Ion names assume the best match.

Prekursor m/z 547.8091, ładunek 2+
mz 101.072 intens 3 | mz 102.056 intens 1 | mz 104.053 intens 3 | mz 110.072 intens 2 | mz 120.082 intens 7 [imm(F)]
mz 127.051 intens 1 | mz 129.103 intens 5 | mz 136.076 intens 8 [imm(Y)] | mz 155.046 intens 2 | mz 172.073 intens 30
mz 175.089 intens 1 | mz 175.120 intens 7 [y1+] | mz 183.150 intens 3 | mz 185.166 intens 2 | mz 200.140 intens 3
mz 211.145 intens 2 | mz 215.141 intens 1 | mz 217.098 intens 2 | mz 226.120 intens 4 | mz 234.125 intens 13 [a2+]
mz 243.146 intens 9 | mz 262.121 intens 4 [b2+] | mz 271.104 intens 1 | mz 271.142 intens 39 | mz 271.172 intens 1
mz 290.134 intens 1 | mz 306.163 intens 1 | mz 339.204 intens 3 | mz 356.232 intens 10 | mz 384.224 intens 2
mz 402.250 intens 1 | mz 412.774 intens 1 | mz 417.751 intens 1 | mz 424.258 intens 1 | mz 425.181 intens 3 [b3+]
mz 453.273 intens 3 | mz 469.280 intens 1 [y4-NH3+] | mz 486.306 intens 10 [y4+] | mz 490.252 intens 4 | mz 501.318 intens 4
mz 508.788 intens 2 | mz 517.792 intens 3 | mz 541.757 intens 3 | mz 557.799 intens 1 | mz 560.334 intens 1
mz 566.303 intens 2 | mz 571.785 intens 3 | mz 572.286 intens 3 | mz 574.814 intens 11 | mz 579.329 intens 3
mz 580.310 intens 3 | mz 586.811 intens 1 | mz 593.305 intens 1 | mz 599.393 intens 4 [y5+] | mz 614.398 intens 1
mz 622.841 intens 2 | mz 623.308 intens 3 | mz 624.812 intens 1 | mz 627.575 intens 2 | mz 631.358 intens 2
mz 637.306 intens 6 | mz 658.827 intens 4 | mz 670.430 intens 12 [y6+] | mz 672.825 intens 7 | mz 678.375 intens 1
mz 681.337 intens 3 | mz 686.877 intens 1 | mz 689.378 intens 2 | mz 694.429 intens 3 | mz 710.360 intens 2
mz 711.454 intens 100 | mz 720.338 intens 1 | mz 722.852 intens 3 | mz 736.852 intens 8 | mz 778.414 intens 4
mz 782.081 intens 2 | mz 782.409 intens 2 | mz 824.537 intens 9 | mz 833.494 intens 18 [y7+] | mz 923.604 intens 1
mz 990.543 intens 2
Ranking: {"NFYALPITR": "99%"}
Chemical formula: C52H79N13O13; Monoisotopic mass: 1093.5920 Da; Share of listed intensity explained: 20%; Bonds covered: 5 of 8; Source protein: 2-oxoacid:ferredoxin oxidoreductase, gamma subunit (DEACI_2107, A0A8S0X589); Position in protein: 108-116; Organism: Acididesulfobacillus acetoxydans; Observed mass: 1093.604 Da
Likely co-fragmented peptide: GNVIPIVNLR (2+, m/z 547.84): b2+ = 172.073; b3+ = 271.142; y3+ = 402.250; y4+ = 501.318; y6+ = 711.454; y7+ = 824.537; y8+ = 923.604

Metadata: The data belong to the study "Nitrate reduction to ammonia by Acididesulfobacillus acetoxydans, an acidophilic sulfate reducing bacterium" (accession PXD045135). Material from Acididesulfobacillus acetoxydans was analysed. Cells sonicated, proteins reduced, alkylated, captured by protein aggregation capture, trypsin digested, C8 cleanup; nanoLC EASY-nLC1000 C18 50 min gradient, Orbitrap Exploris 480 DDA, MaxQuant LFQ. The sample: strain: DSM 29876; material: cells; medium: anoxic basal medium with glycerol and yeast extract; time: mid-exponential phase; treatment: sulfate as electron acceptor (20 mM sulfate). Digestion of the proteins employed trypsin. Fragmentation by HCD; spectra measured on Orbitrap Exploris 480.